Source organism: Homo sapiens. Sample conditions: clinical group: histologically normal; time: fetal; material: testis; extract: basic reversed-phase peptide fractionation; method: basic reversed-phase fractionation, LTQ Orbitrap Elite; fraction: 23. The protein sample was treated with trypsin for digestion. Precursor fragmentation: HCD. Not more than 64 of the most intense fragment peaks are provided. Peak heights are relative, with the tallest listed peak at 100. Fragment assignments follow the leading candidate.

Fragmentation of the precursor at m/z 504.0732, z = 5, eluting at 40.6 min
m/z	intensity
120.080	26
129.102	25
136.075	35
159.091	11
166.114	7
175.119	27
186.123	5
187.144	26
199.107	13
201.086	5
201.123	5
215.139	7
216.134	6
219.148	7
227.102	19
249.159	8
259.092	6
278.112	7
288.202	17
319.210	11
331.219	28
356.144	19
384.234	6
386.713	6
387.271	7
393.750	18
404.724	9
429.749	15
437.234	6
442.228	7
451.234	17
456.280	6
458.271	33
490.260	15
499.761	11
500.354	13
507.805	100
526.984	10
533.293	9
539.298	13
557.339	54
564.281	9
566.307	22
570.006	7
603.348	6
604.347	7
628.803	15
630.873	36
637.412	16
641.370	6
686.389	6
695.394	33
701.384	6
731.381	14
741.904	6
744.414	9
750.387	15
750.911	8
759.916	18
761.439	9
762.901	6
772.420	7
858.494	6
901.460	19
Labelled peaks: 175.119 [y1]; 331.219 [y2]; 166.114 [y2²⁺]; 393.750 [y6²⁺]; 458.271 [y7²⁺]; 507.805 [y8²⁺]; 557.339 [y9²⁺]; 630.873 [y10²⁺]; 695.394 [y11²⁺]; 759.916 [y12²⁺]; 539.298 [y13³⁺]; 216.134 [b2]; 701.384 [b6]; 772.420 [b7]; 386.713 [b7²⁺]; 901.460 [b8]; 451.234 [b8²⁺]; 499.761 [b9²⁺]; 564.281 [b10²⁺]; 628.803 [b11²⁺]; 641.370 [y5-NH3]; 686.389 [y11-H2O²⁺]; 750.911 [y12-H2O²⁺]; 199.107 [b2-NH3]; 442.228 [b8-H2O²⁺]; 201.086 [EA internal]; 227.102 [EP internal]; 259.092 [EE internal]; 356.144 [EPE internal]; 456.280 [VVEK internal]; 120.080 [immonium F]
Top candidate: SKKVEEAEPEEFVVEKVLDRR (99%)
Modified residues: none; Molecular formula: C110H182N30O37; Calculated mass: 2515.3282 Da; Mass error: +0.6 ppm; Explained intensity: 61%; Source protein: Chromobox protein homolog 3 (CBX3, Q13185); Position in protein: 19-39; Organism: Homo sapiens; Measured neutral mass: 2515.330 Da; Order taken from the database: S1-K2, K3-E6, K16-D19